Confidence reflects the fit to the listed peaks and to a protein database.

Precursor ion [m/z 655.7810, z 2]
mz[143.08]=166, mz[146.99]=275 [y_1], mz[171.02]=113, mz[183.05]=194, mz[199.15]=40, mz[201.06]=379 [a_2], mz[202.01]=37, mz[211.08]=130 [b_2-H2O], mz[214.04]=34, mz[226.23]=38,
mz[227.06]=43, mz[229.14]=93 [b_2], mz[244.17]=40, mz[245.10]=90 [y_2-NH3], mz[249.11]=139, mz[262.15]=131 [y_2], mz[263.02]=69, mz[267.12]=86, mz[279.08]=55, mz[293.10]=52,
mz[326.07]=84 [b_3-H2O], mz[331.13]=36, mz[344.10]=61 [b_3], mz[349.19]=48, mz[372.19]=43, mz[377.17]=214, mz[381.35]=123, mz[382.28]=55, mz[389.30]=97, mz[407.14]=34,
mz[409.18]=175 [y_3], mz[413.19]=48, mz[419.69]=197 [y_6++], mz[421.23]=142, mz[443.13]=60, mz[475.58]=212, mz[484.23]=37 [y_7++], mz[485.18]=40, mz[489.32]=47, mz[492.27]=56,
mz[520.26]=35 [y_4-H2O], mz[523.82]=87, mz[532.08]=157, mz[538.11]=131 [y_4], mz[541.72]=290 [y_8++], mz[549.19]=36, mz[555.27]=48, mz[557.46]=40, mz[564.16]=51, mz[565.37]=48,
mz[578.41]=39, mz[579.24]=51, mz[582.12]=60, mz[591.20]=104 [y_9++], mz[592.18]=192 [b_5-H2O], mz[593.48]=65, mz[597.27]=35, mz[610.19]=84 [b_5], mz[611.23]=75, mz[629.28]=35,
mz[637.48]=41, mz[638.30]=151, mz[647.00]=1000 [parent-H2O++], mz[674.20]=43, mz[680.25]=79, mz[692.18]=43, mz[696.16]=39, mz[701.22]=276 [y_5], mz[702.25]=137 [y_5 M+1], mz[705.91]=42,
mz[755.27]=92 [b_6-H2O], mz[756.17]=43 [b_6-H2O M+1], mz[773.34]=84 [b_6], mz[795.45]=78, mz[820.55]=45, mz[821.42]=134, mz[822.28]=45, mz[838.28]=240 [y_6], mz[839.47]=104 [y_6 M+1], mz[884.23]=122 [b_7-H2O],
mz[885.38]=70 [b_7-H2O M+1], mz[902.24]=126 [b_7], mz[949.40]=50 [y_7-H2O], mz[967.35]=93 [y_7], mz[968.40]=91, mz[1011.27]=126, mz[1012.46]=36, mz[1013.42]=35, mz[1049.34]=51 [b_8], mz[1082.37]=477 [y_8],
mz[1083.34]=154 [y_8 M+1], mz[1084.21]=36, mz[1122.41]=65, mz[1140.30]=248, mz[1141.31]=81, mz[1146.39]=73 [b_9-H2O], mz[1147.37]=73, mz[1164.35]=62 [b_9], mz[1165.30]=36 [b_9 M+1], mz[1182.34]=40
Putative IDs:
1) EVDEHYEFDK (confidence 0.99)
Modifications: none
Precursor error: +0.9 ppm
Cleavages seen: 9 of 9
Protein: V-type ATPase 116kDa subunit family protein (HMPREF0389_01297, D6GT59)
Organism: Filifactor alocis
Neutral mass: 1309.547 Da
Residues the ladder does not order: none

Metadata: Species sampled: Filifactor alocis. Recorded for this sample: material: cells; medium: fastidious anaerobe agar; time: 3 days; extract: tryptic digest (PreOmics iST). Peptides were produced with trypsin as the protease. Data were collected with HCD fragmentation on Orbitrap Fusion. Fragment tolerance: 0.5 m/z.